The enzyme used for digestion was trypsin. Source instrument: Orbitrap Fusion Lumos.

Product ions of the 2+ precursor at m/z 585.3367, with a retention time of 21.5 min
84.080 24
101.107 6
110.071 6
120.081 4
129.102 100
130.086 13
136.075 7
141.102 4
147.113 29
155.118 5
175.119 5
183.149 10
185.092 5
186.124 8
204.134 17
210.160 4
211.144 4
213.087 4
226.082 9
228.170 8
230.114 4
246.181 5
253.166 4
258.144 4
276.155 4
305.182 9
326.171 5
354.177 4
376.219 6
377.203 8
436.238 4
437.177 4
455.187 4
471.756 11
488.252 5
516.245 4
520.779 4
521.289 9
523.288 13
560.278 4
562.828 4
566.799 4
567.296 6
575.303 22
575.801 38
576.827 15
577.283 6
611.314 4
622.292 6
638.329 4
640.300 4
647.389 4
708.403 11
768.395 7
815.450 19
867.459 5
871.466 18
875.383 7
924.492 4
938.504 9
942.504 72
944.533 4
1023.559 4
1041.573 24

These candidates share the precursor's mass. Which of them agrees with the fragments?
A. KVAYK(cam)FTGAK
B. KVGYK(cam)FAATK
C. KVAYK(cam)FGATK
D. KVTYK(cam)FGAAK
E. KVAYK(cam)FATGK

Choice E, KVAYK(cam)FATGK.

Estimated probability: 0.90
Peaks accounted for: y1 (147.11); y2 (204.13); y3 (305.18); y4 (376.22); y5 (523.29); y6 (708.40); y7 (871.47); y7(2+) (436.24); y8 (942.50); y8(2+) (471.76); y9 (1041.57); y9(2+) (521.29); b2 (228.17); b5 (647.39); b9 (1023.56); y1-H2O (129.10); y1-NH3 (130.09); y2-H2O (186.12); y8-H2O (924.49); b2-H2O (210.16); b2-NH3 (211.14); a1 (101.11); precursor-NH3(2+) (576.83); internal-ATG (230.11); internal-AYK(cam)F (567.30); imm(K-NH3) (84.08); imm(F) (120.08); imm(Y) (136.08)